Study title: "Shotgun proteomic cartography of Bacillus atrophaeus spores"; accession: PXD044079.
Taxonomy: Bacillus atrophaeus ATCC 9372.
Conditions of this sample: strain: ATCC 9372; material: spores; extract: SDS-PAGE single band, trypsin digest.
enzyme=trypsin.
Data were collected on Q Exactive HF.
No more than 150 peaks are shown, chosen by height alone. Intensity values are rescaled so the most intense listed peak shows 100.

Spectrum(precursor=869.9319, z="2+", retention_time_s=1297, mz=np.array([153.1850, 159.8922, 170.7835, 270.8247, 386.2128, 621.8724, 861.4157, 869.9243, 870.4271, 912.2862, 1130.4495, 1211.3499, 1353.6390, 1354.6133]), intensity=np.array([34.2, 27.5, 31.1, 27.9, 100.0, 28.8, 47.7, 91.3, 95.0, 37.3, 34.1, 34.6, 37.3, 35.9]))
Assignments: 386.2128 y3, 1353.6390 b12, 861.4157 parent-NH3++
Sequence: YHRRPGSMGPVDPNR (tentative, 60%)
Observed mass: 1737.849 Da